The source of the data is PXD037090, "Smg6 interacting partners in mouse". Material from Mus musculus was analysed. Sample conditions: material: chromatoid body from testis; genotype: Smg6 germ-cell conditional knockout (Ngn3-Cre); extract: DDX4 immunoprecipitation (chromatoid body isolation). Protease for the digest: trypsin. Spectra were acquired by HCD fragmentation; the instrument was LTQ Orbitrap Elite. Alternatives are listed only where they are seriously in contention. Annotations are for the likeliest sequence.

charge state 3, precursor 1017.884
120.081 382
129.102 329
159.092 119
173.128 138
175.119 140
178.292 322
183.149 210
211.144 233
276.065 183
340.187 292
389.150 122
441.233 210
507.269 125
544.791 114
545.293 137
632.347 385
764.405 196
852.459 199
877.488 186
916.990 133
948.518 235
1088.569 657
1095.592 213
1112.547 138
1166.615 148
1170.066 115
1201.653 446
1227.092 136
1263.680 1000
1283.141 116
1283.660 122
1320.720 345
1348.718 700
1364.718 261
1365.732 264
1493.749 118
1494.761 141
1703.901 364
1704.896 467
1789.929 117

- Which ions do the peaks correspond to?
  120.081 → b2-NH3(2+)
175.119 → y1
183.149 → int PL-CO
211.144 → int PL
340.187 → int PLE
441.233 → int PLET
507.269 → y4
544.791 → b9(2+)
545.293 → b9(2+) isotope
632.347 → y11(2+)
764.405 → y6
852.459 → y15(2+)
877.488 → y7
916.990 → y16-H2O(2+)
948.518 → y8
1088.569 → b9
1095.592 → y9
1166.615 → y10
1201.653 → b10
1263.680 → y11
1320.720 → a11
1348.718 → b11
1364.718 → y12
1365.732 → b24(2+)
1493.749 → y13
1494.761 → y13 isotope
1703.901 → y15
1704.896 → y15 isotope

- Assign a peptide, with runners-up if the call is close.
  VRELFVQSEIFPLETPAFAIKEQGFR (near certain)